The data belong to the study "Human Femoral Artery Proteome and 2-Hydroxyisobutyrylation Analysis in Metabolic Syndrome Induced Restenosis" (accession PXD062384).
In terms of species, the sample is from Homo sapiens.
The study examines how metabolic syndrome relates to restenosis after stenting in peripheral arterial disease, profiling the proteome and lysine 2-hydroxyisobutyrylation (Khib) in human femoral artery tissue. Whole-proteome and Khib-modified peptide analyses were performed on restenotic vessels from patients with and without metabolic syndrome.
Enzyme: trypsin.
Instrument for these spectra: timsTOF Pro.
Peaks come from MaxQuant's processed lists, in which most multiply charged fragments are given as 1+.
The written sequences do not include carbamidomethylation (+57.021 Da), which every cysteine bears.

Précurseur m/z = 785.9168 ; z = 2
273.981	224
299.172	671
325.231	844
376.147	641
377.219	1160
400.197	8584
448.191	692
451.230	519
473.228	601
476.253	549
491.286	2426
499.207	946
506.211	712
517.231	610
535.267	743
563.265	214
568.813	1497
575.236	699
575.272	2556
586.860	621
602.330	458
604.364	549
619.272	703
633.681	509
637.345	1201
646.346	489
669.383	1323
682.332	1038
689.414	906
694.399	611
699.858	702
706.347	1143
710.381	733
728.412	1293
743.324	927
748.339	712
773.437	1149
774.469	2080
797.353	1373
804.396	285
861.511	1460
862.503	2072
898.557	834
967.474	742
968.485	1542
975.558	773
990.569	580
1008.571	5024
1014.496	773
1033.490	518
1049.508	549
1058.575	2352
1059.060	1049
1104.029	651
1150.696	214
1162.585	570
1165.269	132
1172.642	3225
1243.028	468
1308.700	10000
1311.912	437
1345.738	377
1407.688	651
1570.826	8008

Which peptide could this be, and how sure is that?
YVHYFSGLLSGSIK (99%)

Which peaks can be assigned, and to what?
m/z 400.197: b3
m/z 491.286: y5
m/z 535.267: a4
m/z 563.265: b4
m/z 604.364: y6
m/z 646.346: y12-NH3^2+
m/z 774.469: y8
m/z 797.353: b6
m/z 861.511: y9
m/z 967.474: b8
m/z 990.569: y10-H2O
m/z 1008.571: y10
m/z 1308.700: y12
m/z 1570.826: precursor

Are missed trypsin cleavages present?
The peptide contains none.